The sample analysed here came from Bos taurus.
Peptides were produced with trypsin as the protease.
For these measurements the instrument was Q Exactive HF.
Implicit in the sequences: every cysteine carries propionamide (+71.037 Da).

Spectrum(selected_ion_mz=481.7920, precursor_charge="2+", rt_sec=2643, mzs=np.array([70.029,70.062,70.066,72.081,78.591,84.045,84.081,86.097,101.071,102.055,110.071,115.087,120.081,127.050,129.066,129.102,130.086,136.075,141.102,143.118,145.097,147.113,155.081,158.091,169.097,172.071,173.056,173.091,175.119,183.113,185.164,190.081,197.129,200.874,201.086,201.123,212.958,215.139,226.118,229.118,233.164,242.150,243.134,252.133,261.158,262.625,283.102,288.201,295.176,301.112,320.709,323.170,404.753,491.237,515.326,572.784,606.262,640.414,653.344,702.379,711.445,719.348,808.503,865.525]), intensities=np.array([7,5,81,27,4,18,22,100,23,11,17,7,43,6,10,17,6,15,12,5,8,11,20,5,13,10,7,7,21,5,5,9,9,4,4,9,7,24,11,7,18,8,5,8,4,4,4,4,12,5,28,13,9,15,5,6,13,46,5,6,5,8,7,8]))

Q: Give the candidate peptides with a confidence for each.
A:
#1 PGPAPAALLR, confident

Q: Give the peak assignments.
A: [(175.119, "y1"), (288.201, "y2"), (640.414, "y6"), (320.709, "y6++"), (711.445, "y7"), (808.503, "y8"), (404.753, "y8++"), (865.525, "y9"), (155.081, "b2"), (252.133, "b3"), (323.170, "b4"), (158.091, "y1-NH3"), (295.176, "a4"), (141.102, "int(PA-CO)"), (169.097, "int(PA)"), (226.118, "int(GPA)"), (70.066, "immonium P"), (86.097, "immonium L/I")]

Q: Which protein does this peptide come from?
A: Palladin, cytoskeletal associated protein (PALLD, A0A3Q1MYK9), residues 796 to 805.

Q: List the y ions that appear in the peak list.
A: y1, y2, y6, y7, y8 and y9.